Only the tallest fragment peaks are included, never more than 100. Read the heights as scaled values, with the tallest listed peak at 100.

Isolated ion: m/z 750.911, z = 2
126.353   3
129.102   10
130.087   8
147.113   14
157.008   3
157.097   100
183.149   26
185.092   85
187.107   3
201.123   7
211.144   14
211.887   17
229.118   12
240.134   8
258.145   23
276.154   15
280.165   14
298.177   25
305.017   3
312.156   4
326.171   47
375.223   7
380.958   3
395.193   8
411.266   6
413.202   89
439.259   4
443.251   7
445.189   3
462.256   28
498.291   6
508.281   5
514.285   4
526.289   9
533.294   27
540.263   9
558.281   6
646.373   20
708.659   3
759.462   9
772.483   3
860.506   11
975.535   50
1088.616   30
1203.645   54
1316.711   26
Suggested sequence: SPLDIDTIIASVEK
Match probability: 0.99
Modifications: none; Formula: C66H113N15O24; Explained intensity: 88%; Peptide ends: one end was not made by the enzyme; Order not shown by the fragments: S1-P2
Assigned peaks: y_1-H2O 129.102; y_1-NH3 130.087; y_1 147.113; a_2 157.097; internal PL-CO 183.149; b_2 185.092; internal SV 187.107; internal LD-CO 201.123; internal PL 211.144; internal LD 229.118; y_2-H2O 258.145; y_2 276.154; b_3-H2O 280.165; b_3 298.177; internal PLD 326.171; y_3 375.223; b_4-H2O 395.193; b_4 413.202; internal IDTI 443.251; internal DIDT 445.189; y_4 462.256; a_5 498.291; b_5-H2O 508.281; b_5 526.289; y_5 533.294; y_6 646.373; y_7 759.462; y_8 860.506; y_9 975.535; y_10 1088.616; y_11 1203.645

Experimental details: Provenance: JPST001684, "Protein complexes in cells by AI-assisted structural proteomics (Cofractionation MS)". Source organism: Bacillus subtilis subsp. subtilis str. 168. The sample: strain: 168. For digestion, trypsin was used. The instrument used was Q Exactive.